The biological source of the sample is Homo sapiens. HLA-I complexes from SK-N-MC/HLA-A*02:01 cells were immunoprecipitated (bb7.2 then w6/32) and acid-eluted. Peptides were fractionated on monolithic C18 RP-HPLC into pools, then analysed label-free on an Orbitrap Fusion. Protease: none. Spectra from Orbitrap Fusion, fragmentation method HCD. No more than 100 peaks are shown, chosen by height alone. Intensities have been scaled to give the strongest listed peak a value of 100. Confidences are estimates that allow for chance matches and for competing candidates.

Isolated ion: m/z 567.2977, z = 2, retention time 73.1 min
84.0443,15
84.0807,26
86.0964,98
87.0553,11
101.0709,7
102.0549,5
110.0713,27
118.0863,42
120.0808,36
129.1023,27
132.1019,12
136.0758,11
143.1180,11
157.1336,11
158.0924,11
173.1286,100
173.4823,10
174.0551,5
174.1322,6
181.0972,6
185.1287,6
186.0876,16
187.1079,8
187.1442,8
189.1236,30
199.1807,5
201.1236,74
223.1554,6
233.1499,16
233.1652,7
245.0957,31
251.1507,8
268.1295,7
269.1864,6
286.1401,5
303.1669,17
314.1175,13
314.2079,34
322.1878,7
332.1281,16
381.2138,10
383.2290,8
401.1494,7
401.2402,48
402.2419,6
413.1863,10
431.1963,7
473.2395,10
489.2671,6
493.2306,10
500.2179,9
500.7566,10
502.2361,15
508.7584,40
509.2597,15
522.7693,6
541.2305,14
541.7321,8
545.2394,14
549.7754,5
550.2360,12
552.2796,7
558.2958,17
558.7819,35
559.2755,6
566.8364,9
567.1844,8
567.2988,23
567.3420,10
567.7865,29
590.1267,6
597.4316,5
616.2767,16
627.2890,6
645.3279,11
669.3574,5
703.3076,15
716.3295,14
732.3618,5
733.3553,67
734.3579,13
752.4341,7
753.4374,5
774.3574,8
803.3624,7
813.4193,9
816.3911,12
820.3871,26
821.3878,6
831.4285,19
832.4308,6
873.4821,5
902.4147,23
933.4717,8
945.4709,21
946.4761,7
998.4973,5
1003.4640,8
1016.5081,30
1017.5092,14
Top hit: SLLSPM(ox)SVNAV
Confidence: confident
Mods: oxidation on M6
Calculated mass: 1132.5798 Da
Precursor mass error: +0.9 ppm
Share of listed intensity explained: 61%
Bond coverage: 8 of 10
Measured neutral mass: 1132.581 Da
Peak assignments:
ion	m/z
y(1) +V	118.0863
y(2) +A	189.1236
y(3) +N	303.1669
y(5) +SV	489.2671
y(7) +PM(ox)	733.3553
y(8) +S	820.3871
y(9) +L	933.4717
b(2) +SL	201.1236
b(3) +L	314.2079
b(4) +S	401.2402
b(6) +PM(ox)	645.3279
b(7) +S	732.3618
b(8) +V	831.4285
b(9) +N	945.4709
b(10) +A	1016.5081
y(3)-NH3	286.1401
y(7)-CH4SO	669.3574
y(7)-NH3	716.3295
y(8)-NH3	803.3624
b(4)-H2O	383.2290
b(8)-H2O	813.4193
b(10)-H2O	998.4973
a(2)	173.1286
parent-H2O 2+	558.2958
parent-NH3 2+	558.7819
parent 2+	567.2988
int(NA-CO)	158.0924
int(NA)	186.0876
int(SV)	187.1079
int(PM(ox))	245.0957
int(SPM(ox)-H2O)	314.1175
int(SPM(ox))	332.1281
int(PM(ox)SV)	431.1963
int(PM(ox)SVN)	545.2394
int(PM(ox)SVNA)	616.2767
Imm-L/I	86.0964
Imm-N	87.0553
a(2) isotope	174.1322
b(4) isotope	402.2419
y(7) isotope	734.3579
y(8) isotope	821.3878
b(8) isotope	832.4308
b(9) isotope	946.4761
b(10) isotope	1017.5092